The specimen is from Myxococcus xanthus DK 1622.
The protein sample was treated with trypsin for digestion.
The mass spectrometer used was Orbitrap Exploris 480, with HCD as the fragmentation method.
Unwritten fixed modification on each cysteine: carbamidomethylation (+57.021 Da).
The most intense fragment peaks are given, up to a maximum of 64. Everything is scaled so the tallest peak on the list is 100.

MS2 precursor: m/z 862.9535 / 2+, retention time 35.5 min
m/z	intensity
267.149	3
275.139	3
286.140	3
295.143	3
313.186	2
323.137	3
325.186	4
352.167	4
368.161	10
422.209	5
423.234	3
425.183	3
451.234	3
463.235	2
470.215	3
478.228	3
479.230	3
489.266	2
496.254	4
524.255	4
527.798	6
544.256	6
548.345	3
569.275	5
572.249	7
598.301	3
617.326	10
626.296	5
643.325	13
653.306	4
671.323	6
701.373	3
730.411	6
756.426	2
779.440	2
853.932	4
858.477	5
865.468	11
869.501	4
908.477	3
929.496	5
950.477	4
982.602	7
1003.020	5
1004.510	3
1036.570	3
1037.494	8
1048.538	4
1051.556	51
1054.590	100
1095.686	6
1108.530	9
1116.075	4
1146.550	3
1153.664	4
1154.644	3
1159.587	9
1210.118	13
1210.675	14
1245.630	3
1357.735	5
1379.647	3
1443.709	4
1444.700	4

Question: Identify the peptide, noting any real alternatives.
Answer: GYFFGVPVQIGAGGVEK
Confidence in the match: 0.99

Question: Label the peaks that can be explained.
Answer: {"y11": 1054.590, "y13": 1210.675, "a6": 643.325, "y7": 617.326, "b3": 368.161, "b5": 572.249, "b6": 671.323, "y11++": 527.798, "a5": 544.256, "y8": 730.411, "y14": 1357.735, "y9": 858.477, "b6-H2O": 653.306, "FFG internal": 352.167, "y12": 1153.664, "precursor-H2O++": 853.932, "PVQ internal": 325.186, "FFGV internal": 451.234, "FF internal": 295.143, "FF-CO internal": 267.149, "y11-H2O": 1036.570, "GVE internal": 286.140, "y5": 489.266}

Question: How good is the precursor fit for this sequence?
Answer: Calculated m/z 862.9540 implies an error of -0.5 ppm.

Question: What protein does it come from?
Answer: Malate dehydrogenase (mdh, Q6ZZC6), residues 268 to 284.

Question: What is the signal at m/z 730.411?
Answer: Identity of m/z 730.411: y8 - the last 8 residues (IGAGGVEK), charge 1+.

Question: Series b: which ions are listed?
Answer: b3, b5 and b6.